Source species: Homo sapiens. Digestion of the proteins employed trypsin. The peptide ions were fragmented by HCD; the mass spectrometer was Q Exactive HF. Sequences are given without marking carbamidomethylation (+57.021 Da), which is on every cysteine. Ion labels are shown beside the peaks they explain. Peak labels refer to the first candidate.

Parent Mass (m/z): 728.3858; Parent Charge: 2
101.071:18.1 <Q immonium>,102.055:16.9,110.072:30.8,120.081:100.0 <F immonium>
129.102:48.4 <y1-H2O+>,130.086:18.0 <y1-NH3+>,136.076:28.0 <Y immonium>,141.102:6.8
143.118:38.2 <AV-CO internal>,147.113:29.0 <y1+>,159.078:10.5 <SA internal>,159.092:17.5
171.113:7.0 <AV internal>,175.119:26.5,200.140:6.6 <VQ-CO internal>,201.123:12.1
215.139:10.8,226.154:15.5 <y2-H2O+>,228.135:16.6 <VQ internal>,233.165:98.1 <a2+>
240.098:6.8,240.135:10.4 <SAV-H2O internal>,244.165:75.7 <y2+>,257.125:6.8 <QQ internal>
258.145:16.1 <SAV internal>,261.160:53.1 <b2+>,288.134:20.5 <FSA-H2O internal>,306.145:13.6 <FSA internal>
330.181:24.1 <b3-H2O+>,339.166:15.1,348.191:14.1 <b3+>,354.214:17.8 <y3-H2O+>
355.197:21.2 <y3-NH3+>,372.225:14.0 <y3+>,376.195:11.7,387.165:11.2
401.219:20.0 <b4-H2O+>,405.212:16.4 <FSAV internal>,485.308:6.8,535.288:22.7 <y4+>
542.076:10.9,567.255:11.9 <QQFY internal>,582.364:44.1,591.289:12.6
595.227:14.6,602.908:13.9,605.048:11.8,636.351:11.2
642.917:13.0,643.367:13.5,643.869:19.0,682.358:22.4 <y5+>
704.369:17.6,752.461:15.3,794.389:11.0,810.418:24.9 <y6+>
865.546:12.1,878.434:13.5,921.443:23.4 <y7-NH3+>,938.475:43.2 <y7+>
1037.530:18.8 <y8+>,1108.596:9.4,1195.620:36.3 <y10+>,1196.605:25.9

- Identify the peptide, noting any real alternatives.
  IFSAVQQFYQPK - 0.99

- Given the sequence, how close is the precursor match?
  +0.9 ppm, based on a calculated m/z of 728.3852.